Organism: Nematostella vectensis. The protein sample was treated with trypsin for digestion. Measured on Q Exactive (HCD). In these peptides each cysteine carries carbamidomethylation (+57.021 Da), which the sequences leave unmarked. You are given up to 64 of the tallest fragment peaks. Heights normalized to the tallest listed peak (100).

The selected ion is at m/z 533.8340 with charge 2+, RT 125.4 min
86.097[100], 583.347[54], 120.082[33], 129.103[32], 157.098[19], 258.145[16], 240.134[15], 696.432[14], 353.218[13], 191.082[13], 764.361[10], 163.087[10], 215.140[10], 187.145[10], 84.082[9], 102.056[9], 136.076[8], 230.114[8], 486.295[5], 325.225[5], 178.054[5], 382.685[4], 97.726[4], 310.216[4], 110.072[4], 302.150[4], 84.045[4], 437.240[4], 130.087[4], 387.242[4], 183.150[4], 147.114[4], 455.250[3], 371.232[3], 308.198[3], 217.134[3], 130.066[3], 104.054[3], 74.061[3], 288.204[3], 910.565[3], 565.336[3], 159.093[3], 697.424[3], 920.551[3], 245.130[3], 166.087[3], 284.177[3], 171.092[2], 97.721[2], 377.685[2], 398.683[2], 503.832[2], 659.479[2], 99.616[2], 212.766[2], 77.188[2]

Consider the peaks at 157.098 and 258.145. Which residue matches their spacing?
Observed difference: 101.047. Matching residue: threonine (T). Residue mass: 101.048.

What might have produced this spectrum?
(carb)-LTILPPIEK
P(correct): 85%
Also possible: none of these 15%

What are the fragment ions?
74.061 T immonium; 84.045 E-18 immonium; 84.082 K-17 immonium; 86.097 L/I immonium; 102.056 E immonium; 129.103 a1; 130.087 y1-17; 147.114 y1; 157.098 b1; 187.145 TI-28 internal; 215.140 TI internal; 240.134 b2-18; 258.145 b2; 308.198 LPP internal; 353.218 b3-18; 371.232 b3; 437.240 PPIE internal; 486.295 y4; 565.336 y5-18; 583.347 y5; 696.432 y6; 910.565 y8; 920.551 b8

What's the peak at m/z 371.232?
m/z 371.232 = b3; the first 3 residues (LTI), charge 1+.

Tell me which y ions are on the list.
y1, y4, y5, y6 and y8.